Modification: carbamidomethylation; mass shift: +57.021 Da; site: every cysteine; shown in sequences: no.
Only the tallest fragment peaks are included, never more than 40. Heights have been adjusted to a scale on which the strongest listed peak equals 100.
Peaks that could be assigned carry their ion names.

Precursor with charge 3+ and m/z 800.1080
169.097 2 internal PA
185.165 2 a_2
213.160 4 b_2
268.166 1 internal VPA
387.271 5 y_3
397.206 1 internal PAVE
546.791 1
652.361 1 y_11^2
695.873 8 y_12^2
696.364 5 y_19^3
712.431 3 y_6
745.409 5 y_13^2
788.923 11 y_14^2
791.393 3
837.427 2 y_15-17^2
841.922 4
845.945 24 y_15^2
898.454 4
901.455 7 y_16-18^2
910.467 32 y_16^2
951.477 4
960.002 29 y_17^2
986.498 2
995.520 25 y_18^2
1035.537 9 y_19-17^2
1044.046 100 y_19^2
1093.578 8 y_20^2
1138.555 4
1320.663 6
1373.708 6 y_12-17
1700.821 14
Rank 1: VLVPAVENSVSANSYRPLDVIR, 99%
Molecular formula: C106H176N30O33 | Mass error: +0.2 ppm | Intensity explained: 87% | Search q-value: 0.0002 | Protein: Cytosol aminopeptidase domain-containing protein (PPAR00522_LOCUS12525, A0A7S0V3D5) | Precursor neutral mass: 2397.302 Da

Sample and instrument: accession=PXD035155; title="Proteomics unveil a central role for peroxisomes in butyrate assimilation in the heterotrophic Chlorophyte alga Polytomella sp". Organism: Polytomella sp. SAG 198.80. Sample conditions: strain: SAG 198.80; material: cells; medium: HBP medium with butyrate (1 gC/L); time: exponential growth phase. Peptides were generated by digestion with trypsin. The instrument was Q Exactive HF.